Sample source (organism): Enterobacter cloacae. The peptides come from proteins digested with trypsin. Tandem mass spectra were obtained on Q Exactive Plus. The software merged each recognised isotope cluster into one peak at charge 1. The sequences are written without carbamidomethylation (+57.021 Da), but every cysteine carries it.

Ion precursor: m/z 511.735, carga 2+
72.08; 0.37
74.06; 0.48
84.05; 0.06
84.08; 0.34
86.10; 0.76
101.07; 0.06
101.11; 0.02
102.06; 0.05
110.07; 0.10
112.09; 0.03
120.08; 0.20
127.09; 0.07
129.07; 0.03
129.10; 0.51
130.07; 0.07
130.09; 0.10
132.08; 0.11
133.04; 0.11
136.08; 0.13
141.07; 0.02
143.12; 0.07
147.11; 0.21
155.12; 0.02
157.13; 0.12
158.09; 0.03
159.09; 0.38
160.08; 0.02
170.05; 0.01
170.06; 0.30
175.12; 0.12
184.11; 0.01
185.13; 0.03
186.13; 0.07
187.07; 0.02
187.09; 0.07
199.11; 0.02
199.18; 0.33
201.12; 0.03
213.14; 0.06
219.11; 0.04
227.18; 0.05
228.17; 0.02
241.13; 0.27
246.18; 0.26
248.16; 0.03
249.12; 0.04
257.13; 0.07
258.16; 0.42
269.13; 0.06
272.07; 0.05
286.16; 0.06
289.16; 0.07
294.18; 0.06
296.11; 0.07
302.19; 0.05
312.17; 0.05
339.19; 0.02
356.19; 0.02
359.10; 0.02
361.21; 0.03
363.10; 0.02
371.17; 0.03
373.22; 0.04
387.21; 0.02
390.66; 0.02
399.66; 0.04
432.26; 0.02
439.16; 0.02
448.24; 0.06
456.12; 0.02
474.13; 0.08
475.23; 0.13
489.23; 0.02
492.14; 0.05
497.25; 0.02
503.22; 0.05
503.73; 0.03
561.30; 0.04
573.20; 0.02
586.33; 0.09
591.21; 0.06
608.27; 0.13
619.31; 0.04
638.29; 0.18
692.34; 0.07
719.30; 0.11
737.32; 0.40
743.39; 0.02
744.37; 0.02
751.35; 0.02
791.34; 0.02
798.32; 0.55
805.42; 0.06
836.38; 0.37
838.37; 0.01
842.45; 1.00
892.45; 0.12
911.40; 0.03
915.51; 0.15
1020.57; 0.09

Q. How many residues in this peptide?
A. Length: 8 residues.

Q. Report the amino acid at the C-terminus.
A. K = lysine.

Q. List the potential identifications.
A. WVECSDVK
Estimated probability: 99%
Other contenders: none in contention

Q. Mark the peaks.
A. imm(V) = 72.08 | imm(E-H2O) = 84.05 | imm(K-NH3) = 84.08 | imm(K) = 101.11 | imm(E) = 102.06 | y1-H2O = 129.10 | y1-NH3 = 130.09 | imm(C(cam)) = 133.04 | y1 = 147.11 | imm(W) = 159.09 | y2-H2O = 228.17 | y2 = 246.18 | a2 = 258.16 | b2 = 286.16 | y3 = 361.21 | int. CSD = 363.10 | a3 = 387.21 | y4 = 448.24 | int. ECSD = 492.14 | p-NH3²⁺ = 503.22 | y5 = 608.27 | y6-H2O = 719.30 | y6 = 737.32 | y7 = 836.38

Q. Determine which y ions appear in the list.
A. y1, y2, y3, y4, y5, y6 and y7.

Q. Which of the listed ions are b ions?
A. b2.